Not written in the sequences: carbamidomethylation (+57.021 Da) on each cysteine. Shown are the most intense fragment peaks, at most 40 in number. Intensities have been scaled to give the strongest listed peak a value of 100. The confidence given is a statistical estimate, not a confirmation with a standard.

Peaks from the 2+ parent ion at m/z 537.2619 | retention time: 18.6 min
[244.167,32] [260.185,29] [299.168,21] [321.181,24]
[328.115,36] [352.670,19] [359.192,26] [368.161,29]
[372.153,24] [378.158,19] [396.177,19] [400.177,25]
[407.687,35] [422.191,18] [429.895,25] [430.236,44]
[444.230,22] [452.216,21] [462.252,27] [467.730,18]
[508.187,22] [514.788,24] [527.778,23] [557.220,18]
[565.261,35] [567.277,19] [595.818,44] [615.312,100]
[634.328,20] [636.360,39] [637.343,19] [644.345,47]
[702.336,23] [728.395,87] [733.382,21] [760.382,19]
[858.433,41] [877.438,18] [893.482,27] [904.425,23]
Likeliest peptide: DTEINAADPK
Est. probability: 99%
Modifications: none | Molecular formula: C44H72N12O19 | Backbone bonds with an ion: 5 of 9 | Protein: DUF1800 domain-containing protein (CCNA_02497, A0A0H3CAT6) | Organism: Caulobacter vibrioides | Neutral mass: 1072.509 Da
Identified fragments:
[244.167,32] [y2] [260.185,29] [n/a] [299.168,21] [n/a] [321.181,24] [n/a]
[328.115,36] [b3-18] [352.670,19] [n/a] [359.192,26] [y3] [368.161,29] [n/a]
[372.153,24] [int(NAAD)] [378.158,19] [n/a] [396.177,19] [n/a] [400.177,25] [n/a]
[407.687,35] [n/a] [422.191,18] [n/a] [429.895,25] [n/a] [430.236,44] [y4]
[444.230,22] [n/a] [452.216,21] [n/a] [462.252,27] [n/a] [467.730,18] [n/a]
[508.187,22] [n/a] [514.788,24] [n/a] [527.778,23] [n/a] [557.220,18] [n/a]
[565.261,35] [n/a] [567.277,19] [n/a] [595.818,44] [n/a] [615.312,100] [y6]
[634.328,20] [n/a] [636.360,39] [n/a] [637.343,19] [n/a] [644.345,47] [n/a]
[702.336,23] [n/a] [728.395,87] [y7] [733.382,21] [n/a] [760.382,19] [n/a]
[858.433,41] [n/a] [877.438,18] [n/a] [893.482,27] [n/a] [904.425,23] [n/a]

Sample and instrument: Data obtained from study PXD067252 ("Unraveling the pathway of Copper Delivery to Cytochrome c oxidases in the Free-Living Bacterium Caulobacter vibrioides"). The sample was obtained from Caulobacter vibrioides NA1000. Sample details: strain: NA1000; material: whole cells. Proteolytic enzyme: trypsin. Instrument used: timsTOF Pro.